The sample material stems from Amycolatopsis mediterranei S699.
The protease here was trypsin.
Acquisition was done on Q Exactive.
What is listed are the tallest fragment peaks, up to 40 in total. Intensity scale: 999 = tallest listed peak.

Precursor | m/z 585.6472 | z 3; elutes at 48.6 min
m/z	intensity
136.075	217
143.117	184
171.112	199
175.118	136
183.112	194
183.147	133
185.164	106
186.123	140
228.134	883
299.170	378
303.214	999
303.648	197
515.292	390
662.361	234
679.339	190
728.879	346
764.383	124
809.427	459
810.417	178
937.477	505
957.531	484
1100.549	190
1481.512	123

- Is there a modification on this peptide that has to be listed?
  No modifications to list.

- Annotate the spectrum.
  {"175.118": "y1 +R", "303.214": "y2 +K", "515.292": "y4 +PD", "662.361": "y5 +F", "809.427": "y6 +F", "937.477": "y7 +Q", "1100.549": "y8 +Y", "679.339": "y11(2+) +GSL", "728.879": "y12(2+) +V", "228.134": "b3 +AGV", "299.170": "b4 +A", "143.117": "internal-VA-CO", "171.112": "internal-VA", "136.075": "imm(Y)"}

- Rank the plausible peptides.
  AGVAVGSLYQFFPDKR - secure, 99%

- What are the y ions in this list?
  y1, y2, y4, y5, y6, y7, y8, y11 and y12.

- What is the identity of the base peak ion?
  That's y2 at m/z 303.214, in other words the last 2 residues (KR), charge 1+.

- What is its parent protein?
  TetR family transcriptional regulator (RAM_00425, A0A9R0U4X3), residues 57 to 72.

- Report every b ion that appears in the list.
  b3 and b4.